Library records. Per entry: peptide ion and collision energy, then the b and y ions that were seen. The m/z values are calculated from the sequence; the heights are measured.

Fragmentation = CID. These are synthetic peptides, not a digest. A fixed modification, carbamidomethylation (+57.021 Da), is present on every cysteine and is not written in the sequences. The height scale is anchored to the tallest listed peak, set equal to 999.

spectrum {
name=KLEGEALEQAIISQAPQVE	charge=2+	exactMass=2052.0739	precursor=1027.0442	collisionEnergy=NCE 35
m/z (Th)|abundance|ion
371.229|16|b3
375.187|8|y3
428.250|7|b4
472.240|855|y4
535.280|2|b10^2
543.277|277|y5
557.293|38|b5
591.822|2|b11^2
628.330|59|b6
648.364|6|b12^2
671.336|47|y6
741.414|186|b7
758.368|426|y7
791.428|62|b15^2
839.954|25|b16^2
870.457|194|b8
871.452|454|y8
903.983|96|b17^2
953.518|570|b18^2
984.536|132|y9
998.515|195|b9
1055.573|72|y10
1069.552|224|b10
1182.636|638|b11
1183.632|514|y11
1295.721|999|b12
1312.674|83|y12
1382.753|126|b13
1425.758|31|y13
1496.796|19|y14
1510.811|269|b14
1581.848|829|b15
1625.838|2|y15
1678.901|10|b16
1682.859|17|y16
1806.960|3|b17
1811.902|7|y17
1924.986|1|y18
}

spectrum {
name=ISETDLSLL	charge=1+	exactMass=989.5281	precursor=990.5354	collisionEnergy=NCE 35
m/z (Th)|abundance|ion
330.166|44|b3
431.214|21|b4
445.302|43|y4
546.241|243|b5
560.329|9|y5
659.325|579|b6
661.377|44|y6
746.357|451|b7
790.419|66|y7
859.441|999|b8
877.451|552|y8
}

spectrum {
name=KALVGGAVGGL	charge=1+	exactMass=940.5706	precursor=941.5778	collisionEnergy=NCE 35
m/z (Th)|abundance|ion
313.223|22|b3
345.213|29|y4
412.292|113|b4
416.250|7|y5
469.313|159|b5
473.272|11|y6
526.335|110|b6
530.293|64|y7
597.372|320|b7
629.362|92|y8
696.440|999|b8
742.446|86|y9
753.462|320|b9
810.483|282|b10
813.483|84|y10
}

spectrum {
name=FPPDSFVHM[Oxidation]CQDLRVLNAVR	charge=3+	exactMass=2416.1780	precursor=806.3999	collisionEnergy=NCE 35
m/z (Th)|abundance|ion
230.137|1|y4^2
245.128|35|b2
274.187|4|y2
286.679|1|y5^2
336.214|3|y6^2
342.181|4|b3
345.224|21|y3
414.264|14|y7^2
457.208|24|b4
459.267|15|y4
464.222|6|b8^2
470.806|215|y8^2
528.320|13|y9^2
537.739|15|b9^2
544.240|26|b5
572.352|12|y5
592.349|24|y10^2
671.420|37|y6
672.364|72|y11^2
691.309|43|b6
739.297|50|b12^2
745.882|60|y12^2
790.377|60|b7
814.411|44|y13^2
827.521|12|y7
863.946|32|y14^2
873.890|14|b14^2
923.424|23|b15^2
927.436|28|b8
937.480|58|y15^2
940.605|35|y8
979.966|13|b16^2
980.996|165|y16^2
1038.509|39|y17^2
1055.632|317|y9
1074.471|61|b9
1087.036|999|y18^2
1122.040|31|b19^2
1183.691|4|y10
1234.502|11|b10
1343.721|2|y11
1362.561|5|b11
1477.588|24|b12
}

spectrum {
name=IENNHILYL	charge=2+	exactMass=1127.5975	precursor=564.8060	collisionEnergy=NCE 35
m/z (Th)|abundance|ion
243.134|55|b2
295.165|624|y2
329.700|1|y5^2
357.177|6|b3
361.185|1|b6^2
408.249|42|y3
417.727|30|b7^2
443.743|5|y7^2
471.220|5|b4
499.259|729|b8^2
508.264|20|y8^2
521.333|30|y4
608.279|68|b5
658.392|13|y5
721.363|135|b6
772.435|19|y6
834.447|999|b7
886.478|150|y7
997.510|308|b8
1015.521|25|y8
}

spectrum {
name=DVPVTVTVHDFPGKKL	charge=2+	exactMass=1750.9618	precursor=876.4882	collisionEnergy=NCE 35
m/z (Th)|abundance|ion
260.197|26|y2
312.155|18|b3
388.292|20|y3
411.224|32|b4
445.313|19|y4
471.264|26|y8^2
512.271|30|b5
532.275|15|b10^2
542.366|173|y5
571.322|18|y10^2
605.809|11|b11^2
611.340|28|b6
654.335|17|b12^2
671.380|83|y12^2
689.434|254|y6
712.388|82|b7
769.440|999|y14^2
804.461|114|y7
810.941|465|b15^2
811.456|465|b8
818.975|363|y15^2
941.520|135|y8
948.515|66|b9
1040.589|82|y9
1063.542|186|b10
1141.636|216|y10
1210.610|204|b11
1240.705|86|y11
1307.663|16|b12
1341.753|85|y12
1364.684|21|b13
1440.821|21|y13
1492.779|85|b14
1537.874|29|y14
}

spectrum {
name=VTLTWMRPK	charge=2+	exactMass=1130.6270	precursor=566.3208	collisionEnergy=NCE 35
m/z (Th)|abundance|ion
201.123|107|b2
244.166|187|y2
266.157|6|y4^2
314.207|14|b3
359.197|94|y5^2
400.267|265|y3
409.721|204|y6^2
415.255|149|b4
466.263|999|y7^2
493.268|60|b8^2
516.787|573|y8^2
531.307|727|y4
601.334|35|b5
717.386|887|y5
732.375|41|b6
818.434|815|y6
888.476|448|b7
931.518|373|y7
985.529|64|b8
1032.566|46|y8
}

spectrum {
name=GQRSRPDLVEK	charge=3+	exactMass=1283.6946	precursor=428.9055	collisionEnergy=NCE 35
m/z (Th)|abundance|ion
147.113|54|y1
171.598|1|b3^2
186.087|5|b2
215.114|1|b4^2
244.658|1|y4^2
276.155|15|y2
293.164|29|b5^2
342.188|9|b3
350.697|33|y6^2
375.224|8|y3
399.204|248|b7^2
428.748|1|y7^2
429.220|1|b4
455.746|64|b8^2
472.264|13|y8^2
488.308|52|y4
505.281|243|b9^2
550.315|2|y9^2
569.802|999|b10^2
585.322|7|b5
603.335|90|y5
682.374|2|b6
700.388|19|y6
797.401|3|b7
910.485|1|b8
}

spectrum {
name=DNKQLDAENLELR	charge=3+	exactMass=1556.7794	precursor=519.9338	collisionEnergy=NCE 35
m/z (Th)|abundance|ion
175.119|54|y1
209.126|2|y3^2
230.077|53|b2
265.668|47|y4^2
288.203|348|y2
300.161|33|b5^2
322.690|200|y5^2
357.674|265|b6^2
358.172|265|b3
387.211|90|y6^2
393.193|185|b7^2
417.246|995|y3
422.730|210|y7^2
457.714|631|b8^2
480.243|219|y8^2
486.231|116|b4
514.736|43|b9^2
530.330|498|y4
536.785|60|y9^2
571.278|999|b10^2
599.315|246|b5
635.799|171|b11^2
644.373|639|y5
664.862|83|y11^2
692.341|154|b12^2
714.342|224|b6
773.415|144|y6
785.379|149|b7
844.452|88|y7
914.421|89|b8
959.479|47|y8
1028.464|40|b9
1141.548|4|b10
}